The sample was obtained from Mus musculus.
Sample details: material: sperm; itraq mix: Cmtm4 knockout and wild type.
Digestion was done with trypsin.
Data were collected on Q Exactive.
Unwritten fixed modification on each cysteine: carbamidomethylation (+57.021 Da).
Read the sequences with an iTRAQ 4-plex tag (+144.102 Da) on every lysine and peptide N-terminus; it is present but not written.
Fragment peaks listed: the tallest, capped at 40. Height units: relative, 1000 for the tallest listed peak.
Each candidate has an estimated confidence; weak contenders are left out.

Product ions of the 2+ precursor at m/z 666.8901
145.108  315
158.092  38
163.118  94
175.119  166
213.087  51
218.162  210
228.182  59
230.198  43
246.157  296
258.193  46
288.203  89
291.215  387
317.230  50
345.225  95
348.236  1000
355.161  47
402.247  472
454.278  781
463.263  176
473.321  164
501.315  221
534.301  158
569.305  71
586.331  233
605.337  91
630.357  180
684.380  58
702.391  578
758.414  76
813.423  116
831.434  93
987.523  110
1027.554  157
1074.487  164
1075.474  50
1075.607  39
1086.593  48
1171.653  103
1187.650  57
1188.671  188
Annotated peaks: 175.119: y1 +R; 288.203: y2 +L; 1075.607: y7; 258.193: b1 +L; 158.092: y1-NH3; 1027.554: b6-H2O; 230.198: a1; 145.108: whole tag
Candidates, best first:
- LQEKEELR - 0.90
Formula: C52[13C]6H101N15[15N]2O18
Calculated mass: 1331.7652 Da
Share of listed intensity explained: 12%
Backbone bonds with an ion: 3 of 7
Order taken from the database: Q2-E6